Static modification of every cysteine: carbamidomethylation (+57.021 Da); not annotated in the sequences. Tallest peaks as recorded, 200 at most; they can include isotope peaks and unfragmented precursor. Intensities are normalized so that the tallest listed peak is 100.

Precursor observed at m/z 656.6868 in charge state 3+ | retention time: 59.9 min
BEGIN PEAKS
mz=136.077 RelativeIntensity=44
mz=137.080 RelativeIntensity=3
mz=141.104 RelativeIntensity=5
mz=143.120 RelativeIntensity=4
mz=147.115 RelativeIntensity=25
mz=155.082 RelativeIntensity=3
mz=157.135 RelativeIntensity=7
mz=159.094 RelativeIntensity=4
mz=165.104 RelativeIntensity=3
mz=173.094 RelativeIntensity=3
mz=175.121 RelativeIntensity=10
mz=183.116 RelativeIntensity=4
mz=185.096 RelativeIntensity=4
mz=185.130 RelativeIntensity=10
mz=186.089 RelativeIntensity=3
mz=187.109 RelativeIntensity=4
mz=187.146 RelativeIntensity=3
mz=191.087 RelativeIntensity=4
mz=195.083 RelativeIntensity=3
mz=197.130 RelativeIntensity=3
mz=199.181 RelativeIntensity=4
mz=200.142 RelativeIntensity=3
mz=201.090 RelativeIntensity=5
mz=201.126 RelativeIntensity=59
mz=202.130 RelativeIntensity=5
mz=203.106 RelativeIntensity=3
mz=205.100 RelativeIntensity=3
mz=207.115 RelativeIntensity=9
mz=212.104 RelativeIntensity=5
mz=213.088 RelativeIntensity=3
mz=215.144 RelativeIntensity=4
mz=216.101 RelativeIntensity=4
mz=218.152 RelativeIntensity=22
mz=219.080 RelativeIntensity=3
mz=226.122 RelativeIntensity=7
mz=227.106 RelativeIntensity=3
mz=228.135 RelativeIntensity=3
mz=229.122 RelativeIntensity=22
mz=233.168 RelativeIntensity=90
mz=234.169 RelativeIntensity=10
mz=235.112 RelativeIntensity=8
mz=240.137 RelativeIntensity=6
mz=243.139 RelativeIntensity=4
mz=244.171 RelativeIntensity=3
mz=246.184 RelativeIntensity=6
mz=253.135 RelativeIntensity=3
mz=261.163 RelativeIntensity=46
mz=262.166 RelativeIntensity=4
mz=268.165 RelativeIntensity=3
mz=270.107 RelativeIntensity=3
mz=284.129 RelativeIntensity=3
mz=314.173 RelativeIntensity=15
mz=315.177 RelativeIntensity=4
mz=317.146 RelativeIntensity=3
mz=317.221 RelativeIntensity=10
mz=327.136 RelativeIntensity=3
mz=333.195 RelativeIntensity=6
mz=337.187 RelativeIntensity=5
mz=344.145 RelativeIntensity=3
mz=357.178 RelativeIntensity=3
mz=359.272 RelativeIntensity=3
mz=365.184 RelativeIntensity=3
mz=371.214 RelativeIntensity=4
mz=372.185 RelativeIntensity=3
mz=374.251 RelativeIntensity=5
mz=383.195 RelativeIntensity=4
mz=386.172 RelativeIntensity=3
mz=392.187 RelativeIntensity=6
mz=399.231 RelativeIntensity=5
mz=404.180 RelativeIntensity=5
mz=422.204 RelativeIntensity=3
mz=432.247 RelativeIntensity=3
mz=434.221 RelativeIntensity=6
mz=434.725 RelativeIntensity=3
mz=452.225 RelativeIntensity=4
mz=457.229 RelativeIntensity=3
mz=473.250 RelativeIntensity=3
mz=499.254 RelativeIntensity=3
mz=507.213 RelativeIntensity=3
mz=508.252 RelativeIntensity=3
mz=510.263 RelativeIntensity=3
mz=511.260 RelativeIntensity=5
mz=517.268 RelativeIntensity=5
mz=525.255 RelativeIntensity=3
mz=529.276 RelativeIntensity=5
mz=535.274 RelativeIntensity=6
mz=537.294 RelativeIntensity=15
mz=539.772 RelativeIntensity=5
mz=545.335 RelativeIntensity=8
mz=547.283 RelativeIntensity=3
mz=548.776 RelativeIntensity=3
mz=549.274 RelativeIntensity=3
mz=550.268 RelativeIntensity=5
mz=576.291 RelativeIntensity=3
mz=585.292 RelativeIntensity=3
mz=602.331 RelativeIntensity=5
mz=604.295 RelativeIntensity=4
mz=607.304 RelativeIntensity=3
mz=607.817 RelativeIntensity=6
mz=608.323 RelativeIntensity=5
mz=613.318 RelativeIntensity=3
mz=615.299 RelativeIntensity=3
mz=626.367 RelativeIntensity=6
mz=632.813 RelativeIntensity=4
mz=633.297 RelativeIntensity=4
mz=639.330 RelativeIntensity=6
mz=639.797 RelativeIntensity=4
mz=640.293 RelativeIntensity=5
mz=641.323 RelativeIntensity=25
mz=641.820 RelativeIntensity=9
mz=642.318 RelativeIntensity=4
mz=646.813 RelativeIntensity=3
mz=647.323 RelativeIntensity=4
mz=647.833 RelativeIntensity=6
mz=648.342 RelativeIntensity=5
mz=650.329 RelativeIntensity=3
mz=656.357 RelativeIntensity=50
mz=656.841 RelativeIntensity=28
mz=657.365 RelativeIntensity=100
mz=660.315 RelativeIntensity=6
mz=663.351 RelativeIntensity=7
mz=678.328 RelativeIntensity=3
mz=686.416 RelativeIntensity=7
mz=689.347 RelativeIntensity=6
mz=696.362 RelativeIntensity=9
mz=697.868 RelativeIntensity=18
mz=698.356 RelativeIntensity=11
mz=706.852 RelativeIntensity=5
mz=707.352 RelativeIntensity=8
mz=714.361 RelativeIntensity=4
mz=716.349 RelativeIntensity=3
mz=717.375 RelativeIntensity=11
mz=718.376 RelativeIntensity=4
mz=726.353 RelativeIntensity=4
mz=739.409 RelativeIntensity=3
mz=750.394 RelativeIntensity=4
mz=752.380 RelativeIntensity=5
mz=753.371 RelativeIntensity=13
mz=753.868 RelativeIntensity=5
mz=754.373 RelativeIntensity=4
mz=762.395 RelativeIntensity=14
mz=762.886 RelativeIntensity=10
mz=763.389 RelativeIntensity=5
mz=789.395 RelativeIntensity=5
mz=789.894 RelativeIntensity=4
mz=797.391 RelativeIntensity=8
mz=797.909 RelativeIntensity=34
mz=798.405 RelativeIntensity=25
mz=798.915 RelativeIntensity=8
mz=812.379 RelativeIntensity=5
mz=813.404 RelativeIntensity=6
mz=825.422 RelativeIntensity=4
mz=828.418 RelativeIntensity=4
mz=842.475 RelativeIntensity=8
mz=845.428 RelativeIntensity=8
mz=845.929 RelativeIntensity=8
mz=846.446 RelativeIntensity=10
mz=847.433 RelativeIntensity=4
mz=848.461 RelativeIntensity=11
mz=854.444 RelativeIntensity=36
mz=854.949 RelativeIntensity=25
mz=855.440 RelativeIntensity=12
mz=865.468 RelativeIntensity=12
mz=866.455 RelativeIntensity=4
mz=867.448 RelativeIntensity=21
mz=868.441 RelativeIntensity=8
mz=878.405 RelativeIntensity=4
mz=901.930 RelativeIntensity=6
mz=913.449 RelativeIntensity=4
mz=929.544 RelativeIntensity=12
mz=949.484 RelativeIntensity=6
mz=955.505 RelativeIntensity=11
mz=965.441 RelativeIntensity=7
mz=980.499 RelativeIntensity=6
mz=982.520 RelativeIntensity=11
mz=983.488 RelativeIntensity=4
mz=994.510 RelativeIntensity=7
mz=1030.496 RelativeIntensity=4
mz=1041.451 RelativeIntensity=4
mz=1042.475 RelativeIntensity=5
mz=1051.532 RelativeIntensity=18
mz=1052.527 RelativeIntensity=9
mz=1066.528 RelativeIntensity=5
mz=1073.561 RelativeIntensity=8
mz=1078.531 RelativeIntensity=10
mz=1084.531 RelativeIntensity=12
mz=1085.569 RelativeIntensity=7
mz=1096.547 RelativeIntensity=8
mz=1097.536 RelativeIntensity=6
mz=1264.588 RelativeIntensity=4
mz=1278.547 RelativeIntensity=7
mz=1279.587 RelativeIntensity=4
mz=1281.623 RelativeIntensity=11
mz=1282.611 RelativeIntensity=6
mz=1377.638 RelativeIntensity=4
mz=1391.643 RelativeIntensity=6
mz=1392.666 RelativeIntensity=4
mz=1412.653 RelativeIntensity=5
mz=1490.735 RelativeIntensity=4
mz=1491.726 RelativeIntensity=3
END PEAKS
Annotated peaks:
147.12: y1
218.15: y2
317.22: y3
432.25: y4
545.34: y5
717.38: y7
845.43: y8
982.52: y9
1096.55: y10
548.78: y10^2
1281.62: y12
641.32: y12^2
697.87: y13^2
762.40: y14^2
797.91: y15^2
854.44: y16^2
261.16: b2
374.25: b3
200.14: y2-18
201.13: y2-17
828.42: y8-17
1078.53: y10-18
539.77: y10-18^2
604.30: y11-17^2
1264.59: y12-17
632.81: y12-17^2
689.35: y13-17^2
753.37: y14-18^2
789.40: y15-17^2
867.45: b16-17^2
233.17: a2
157.14: int. IA-28
173.09: int. AE-28
185.13: int. IA
186.09: int. GQ
201.09: int. AE
229.12: int. DL
243.14: int. EI
314.17: int. IAE
399.23: int. LDVA
202.13: y2-17 M+1
234.17: a2 M+1
262.17: b2 M+1
315.18: int. IAE M+1
549.27: y10^2 M+1
641.82: y12^2 M+1
642.32: y12^2 M+2
718.38: y7 M+1
753.87: y14-18^2 M+1
754.37: y14-18^2 M+2
789.89: y15-17^2 M+1
798.41: y15^2 M+1
854.95: y16^2 M+1
Plausible peptides:
1. FIIAEIGQNHQGDLDVAK (firm)
Mods: none
Error: +13.9 ppm
Bonds covered: 14 of 17
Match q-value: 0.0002
Measured neutral mass: 1967.039 Da
Residues the ladder does not order: F1-I2, G7-Q8, G12-D13

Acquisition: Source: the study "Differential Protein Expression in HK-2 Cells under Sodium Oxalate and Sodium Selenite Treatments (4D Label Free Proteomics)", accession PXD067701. The sample material stems from Homo sapiens. Sample details: strain: HK-2; material: cells. enzyme=trypsin. Acquisition: HCD on Q Exactive.